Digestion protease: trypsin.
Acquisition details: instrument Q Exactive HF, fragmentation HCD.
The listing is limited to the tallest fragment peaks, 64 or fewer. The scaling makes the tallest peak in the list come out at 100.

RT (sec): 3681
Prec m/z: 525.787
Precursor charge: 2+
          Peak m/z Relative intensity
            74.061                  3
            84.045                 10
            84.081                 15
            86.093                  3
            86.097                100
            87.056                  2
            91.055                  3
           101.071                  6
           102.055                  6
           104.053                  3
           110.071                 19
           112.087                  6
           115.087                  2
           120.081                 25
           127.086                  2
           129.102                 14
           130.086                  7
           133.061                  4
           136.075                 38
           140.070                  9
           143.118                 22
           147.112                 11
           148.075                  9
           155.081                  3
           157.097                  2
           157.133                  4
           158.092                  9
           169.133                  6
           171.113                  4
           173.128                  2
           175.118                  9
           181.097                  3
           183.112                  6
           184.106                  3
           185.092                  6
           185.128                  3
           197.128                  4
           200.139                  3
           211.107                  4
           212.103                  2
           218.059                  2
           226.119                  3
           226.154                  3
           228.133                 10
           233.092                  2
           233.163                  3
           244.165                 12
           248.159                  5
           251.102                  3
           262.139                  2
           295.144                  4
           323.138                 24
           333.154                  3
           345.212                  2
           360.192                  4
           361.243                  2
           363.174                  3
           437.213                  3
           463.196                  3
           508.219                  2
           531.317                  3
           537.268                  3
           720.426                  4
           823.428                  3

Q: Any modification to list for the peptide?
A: None.

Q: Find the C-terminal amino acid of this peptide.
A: K (lysine).

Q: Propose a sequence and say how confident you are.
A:
1) INCPVYITK: 99%

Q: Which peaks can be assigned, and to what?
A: 147.11: y_1 | 248.16: y_2 | 361.24: y_3 | 720.43: y_6 | 823.43: y_7 | 228.13: b_2 | 129.10: y_1-H2O | 130.09: y_1-NH3 | 211.11: b_2-NH3 | 200.14: a_2 | 360.19: internal PVY | 463.20: internal CPVY | 74.06: immonium T | 84.08: immonium K-NH3 | 86.10: immonium L/I | 87.06: immonium N | 136.08: immonium Y

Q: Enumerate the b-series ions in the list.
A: b2.

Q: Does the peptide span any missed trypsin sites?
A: No.

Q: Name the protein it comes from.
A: Dihydropyrimidinase-related protein 1 (CRMP1, Q14194), residues 246 to 254.